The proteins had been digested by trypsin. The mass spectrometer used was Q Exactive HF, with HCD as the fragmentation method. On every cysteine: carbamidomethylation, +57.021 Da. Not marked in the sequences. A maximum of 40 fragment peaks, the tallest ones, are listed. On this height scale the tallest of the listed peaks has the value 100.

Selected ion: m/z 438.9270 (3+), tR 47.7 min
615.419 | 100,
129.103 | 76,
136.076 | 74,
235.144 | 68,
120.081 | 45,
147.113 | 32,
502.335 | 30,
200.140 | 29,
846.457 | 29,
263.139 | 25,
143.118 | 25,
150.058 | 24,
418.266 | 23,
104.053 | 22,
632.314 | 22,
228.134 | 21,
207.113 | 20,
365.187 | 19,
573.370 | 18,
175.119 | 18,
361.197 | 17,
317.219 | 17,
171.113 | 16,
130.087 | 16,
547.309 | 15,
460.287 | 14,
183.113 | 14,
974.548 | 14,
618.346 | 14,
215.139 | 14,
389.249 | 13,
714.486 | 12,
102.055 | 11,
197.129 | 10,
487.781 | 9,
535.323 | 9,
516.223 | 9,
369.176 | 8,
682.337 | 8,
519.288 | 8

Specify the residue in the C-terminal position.
Lysine (K)

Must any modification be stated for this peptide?
Modifications to report: none.

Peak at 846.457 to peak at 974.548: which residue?
Observed difference: 128.091. Matching residue: lysine (K). Residue mass: 128.095.

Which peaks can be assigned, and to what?
102.055 is imm E; 129.103 is y1-H2O; 130.087 is y1-NH3; 147.113 is y1; 200.140 is a2; 228.134 is b2; 317.219 is y3; 418.266 is y4; 487.781 is y9^2+; 519.288 is b10-H2O^2+; 547.309 is y5; 618.346 is y6; 846.457 is y8; 974.548 is y9

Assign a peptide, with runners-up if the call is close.
LNIKDLAETGLK
Confidence: confident

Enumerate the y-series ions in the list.
y1, y3, y4, y5, y6, y8 and y9.

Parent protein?
Filamin-A-like (LOC116305872, A0A6P8IWE9, Actinia tenebrosa), residues 2640 to 2651.